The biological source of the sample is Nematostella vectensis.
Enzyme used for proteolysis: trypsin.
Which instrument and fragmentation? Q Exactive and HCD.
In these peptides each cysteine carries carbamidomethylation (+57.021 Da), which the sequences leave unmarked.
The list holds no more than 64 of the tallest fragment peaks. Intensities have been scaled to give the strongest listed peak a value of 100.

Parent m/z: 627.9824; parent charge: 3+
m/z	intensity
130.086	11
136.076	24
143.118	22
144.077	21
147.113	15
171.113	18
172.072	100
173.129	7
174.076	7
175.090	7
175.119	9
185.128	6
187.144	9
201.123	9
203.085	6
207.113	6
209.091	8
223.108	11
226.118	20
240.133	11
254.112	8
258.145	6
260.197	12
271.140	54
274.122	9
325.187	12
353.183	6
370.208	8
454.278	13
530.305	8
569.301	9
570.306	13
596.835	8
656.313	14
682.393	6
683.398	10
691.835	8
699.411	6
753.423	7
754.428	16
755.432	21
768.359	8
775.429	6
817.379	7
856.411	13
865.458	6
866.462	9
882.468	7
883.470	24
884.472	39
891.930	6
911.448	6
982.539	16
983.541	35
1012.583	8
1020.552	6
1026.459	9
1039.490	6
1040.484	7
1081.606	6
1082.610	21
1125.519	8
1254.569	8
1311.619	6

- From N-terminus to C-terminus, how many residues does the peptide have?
  The peptide is 16 residues long.

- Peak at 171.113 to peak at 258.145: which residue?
  Observed 87.032, residue mass 87.032, matched to serine (S).

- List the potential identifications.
  VASLEKEVEENACYLK 99%

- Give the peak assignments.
  130.086 y1-17
136.076 imm(Y)
143.118 a2
147.113 y1
171.113 b2
240.133 b3-18
258.145 b3
260.197 y2
370.208 b7-18^2
691.835 y11^2
768.359 y6
856.411 y14^2
891.930 y15^2
1026.459 y8
1125.519 y9
1254.569 y10